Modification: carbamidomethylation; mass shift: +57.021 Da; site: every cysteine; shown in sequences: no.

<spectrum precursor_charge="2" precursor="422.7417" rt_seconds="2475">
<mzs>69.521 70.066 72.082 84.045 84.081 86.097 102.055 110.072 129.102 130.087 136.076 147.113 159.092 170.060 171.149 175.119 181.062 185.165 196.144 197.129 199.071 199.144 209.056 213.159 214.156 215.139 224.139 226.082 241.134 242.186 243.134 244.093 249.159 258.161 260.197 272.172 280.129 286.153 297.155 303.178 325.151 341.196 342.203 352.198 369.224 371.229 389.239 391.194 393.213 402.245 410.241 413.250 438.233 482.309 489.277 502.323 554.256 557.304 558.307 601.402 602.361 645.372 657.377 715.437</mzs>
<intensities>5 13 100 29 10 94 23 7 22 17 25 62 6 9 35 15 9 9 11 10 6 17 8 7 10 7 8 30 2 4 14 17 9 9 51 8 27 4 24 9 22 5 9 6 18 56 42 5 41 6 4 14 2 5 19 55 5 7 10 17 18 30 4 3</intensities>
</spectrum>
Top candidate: ENVIEIK (prob. 99%)
PTMs: none
Bond coverage: 6 of 6
Source protein: NADH-quinone oxidoreductase subunit J (EHO51_00570, A0A3G8M0D1)
Residues the ladder does not order: none
Interpreted peaks:
  72.082 imm V
  86.097 imm L/I
  147.113 y1
  371.229 y3-H2O
  502.323 y4
  260.197 y2
  389.239 y3
  226.082 b2-H2O
  84.045 imm E-H2O
  102.055 a1
  129.102 y1-H2O
  325.151 b3-H2O
  244.093 b2
  130.087 y1-NH3
  243.134 internal-IE
  84.081 imm K-NH3
  185.165 internal-VI-CO
  342.203 internal-VIE
  213.159 internal-VI
  215.139 internal-IE-CO
  242.186 y2-H2O
  715.437 y6
  438.233 b4-H2O

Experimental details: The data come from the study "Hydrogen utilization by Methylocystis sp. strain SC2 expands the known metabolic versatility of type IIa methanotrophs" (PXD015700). The analysed material came from Methylocystis hydrogenophila. Recorded for this sample: strain: SC2; material: cells. Digestion: trypsin. Spectra from Q Exactive.